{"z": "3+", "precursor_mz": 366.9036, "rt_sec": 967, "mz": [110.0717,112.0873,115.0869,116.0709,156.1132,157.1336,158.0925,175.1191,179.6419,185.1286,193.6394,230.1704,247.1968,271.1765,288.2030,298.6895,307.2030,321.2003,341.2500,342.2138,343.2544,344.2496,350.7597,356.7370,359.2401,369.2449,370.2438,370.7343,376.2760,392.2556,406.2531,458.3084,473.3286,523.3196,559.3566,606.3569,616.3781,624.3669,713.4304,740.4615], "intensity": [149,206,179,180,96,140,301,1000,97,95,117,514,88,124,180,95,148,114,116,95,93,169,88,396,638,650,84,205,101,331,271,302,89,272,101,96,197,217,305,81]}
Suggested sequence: [TMT6plex]-RPGTVALR 0.99
Modifications: a TMT 6/10/11-plex tag on the N-terminus
Share of listed intensity explained: 63%
Cleavages seen: 7 of 7
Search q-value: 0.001
Neutral mass: 1097.689 Da
Cleavage: one end was not made by the enzyme
Order taken from the database: none
Matched peaks:
- y1, 175.12
- y2, 288.20
- y3, 359.24
- y4, 458.31
- y5, 559.36
- y6, 616.38
- y7, 713.43
- b1^2, 193.64
- b4^2, 321.20
- b5, 740.46
- b5^2, 370.73
- b6^2, 406.25
- y1-17, 158.09
- y2-17, 271.18
- y3-17, 342.21
- b3-17, 523.32
- b4-17, 624.37
- internal-AL-28, 157.13
- internal-AL, 185.13
- imm R-17, 112.09
- tag ion, 230.17

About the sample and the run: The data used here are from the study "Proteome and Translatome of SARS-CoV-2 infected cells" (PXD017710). The sample material stems from Homo sapiens. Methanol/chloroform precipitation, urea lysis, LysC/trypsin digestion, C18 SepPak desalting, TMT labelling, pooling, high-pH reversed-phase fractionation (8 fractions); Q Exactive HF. Sample conditions: run type: fraction series; material: cells; fraction: 7. The peptides come from proteins digested with trypsin. Fragmentation by HCD; spectra measured on Q Exactive HF.